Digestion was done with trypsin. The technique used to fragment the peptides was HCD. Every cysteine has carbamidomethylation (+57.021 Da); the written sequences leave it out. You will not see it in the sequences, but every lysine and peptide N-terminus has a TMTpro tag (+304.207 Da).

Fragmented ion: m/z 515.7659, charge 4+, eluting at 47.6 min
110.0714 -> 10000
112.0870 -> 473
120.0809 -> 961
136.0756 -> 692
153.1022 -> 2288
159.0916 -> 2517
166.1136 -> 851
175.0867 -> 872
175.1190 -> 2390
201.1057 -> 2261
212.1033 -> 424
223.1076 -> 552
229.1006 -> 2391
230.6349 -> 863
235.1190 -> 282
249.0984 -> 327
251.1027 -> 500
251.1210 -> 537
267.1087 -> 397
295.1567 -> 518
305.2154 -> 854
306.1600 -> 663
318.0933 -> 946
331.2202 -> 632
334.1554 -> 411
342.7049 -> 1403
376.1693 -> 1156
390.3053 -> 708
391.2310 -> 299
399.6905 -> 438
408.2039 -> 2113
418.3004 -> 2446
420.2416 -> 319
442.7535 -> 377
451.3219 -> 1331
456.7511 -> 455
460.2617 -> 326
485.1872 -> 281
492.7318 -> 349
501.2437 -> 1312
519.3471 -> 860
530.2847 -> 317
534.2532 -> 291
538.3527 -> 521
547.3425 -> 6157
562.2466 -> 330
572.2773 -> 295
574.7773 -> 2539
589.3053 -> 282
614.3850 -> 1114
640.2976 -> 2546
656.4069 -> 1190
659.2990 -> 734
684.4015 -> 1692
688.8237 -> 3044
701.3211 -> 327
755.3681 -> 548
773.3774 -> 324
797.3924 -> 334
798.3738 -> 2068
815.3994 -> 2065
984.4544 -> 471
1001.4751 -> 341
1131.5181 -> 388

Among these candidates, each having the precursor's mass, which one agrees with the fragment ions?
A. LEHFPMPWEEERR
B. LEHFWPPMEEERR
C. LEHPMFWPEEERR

C.

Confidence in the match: 0.99
Matched peaks: 110.0714 -> Imm-H | 112.0870 -> Imm-R-NH3 | 120.0809 -> Imm-F | 159.0916 -> Imm-W | 166.1136 -> y2++ | 175.1190 -> y1+ | 201.1057 -> internal PM-CO | 229.1006 -> internal PM | 230.6349 -> y3++ | 235.1190 -> internal HP | 249.0984 -> internal EH-H2O | 267.1087 -> internal EH | 295.1567 -> y4++ | 305.2154 -> whole tag | 306.1600 -> internal FW-CO | 331.2202 -> y2+ | 334.1554 -> internal FW | 342.7049 -> b3++ | 376.1693 -> internal PMF | 390.3053 -> a1+ | 391.2310 -> b4++ | 399.6905 -> y6-NH3++ | 408.2039 -> y6++ | 418.3004 -> b1+ | 456.7511 -> b5++ | 460.2617 -> y3+ | 485.1872 -> internal PEEE | 492.7318 -> y7-NH3++ | 501.2437 -> y7++ | 519.3471 -> a2+ | 530.2847 -> b6++ | 547.3425 -> b2+ | 562.2466 -> internal PMFW | 572.2773 -> y4-NH3+ | 574.7773 -> y8++ | 589.3053 -> y4+ | 640.2976 -> y9++ | 656.4069 -> a3+ | 659.2990 -> internal PMFWP | 684.4015 -> b3+ | 688.8237 -> y10++ | 701.3211 -> y5-NH3+ | 797.3924 -> y6-H2O+ | 798.3738 -> y6-NH3+ | 815.3994 -> y6+ | 984.4544 -> y7-NH3+ | 1001.4751 -> y7+ | 1131.5181 -> y8-NH3+